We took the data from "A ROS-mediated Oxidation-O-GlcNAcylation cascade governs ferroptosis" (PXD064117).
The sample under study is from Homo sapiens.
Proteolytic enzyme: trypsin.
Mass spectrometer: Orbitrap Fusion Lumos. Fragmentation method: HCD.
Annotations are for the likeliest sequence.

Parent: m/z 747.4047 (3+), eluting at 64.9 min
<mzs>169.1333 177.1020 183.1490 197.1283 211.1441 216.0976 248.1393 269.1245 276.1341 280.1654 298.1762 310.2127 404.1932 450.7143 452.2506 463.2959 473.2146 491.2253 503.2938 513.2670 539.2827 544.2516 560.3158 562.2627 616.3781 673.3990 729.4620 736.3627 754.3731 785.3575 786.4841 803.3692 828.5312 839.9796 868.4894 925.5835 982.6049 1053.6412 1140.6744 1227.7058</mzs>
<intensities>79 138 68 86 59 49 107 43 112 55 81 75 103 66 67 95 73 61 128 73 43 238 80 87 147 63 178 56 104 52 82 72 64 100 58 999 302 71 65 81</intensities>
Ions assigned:
int(PV-CO): 169.1333
a1: 177.1020
int(PL-CO): 183.1490
int(PV): 197.1283
int(PL): 211.1441
int(QS): 216.0976
a2: 248.1393
b2: 276.1341
int(SPL-H2O): 280.1654
int(SPL): 298.1762
int(PVL): 310.2127
b3: 404.1932
int(PGSPL): 452.2506
y8++: 463.2959
b4-H2O: 473.2146
b4: 491.2253
y4: 503.2938
int(PLSSQ): 513.2670
int(PGSPLS): 539.2827
b5-H2O: 544.2516
b5: 562.2627
y5: 616.3781
y6: 729.4620
b8-H2O: 785.3575
b8: 803.3692
y7: 828.5312
y16++: 839.9796
y8: 925.5835
y9: 1053.6412
y10: 1140.6744
y11: 1227.7058
Match: (+57.02)-FAQSAPGSPLSSQPVLITVQR [70%]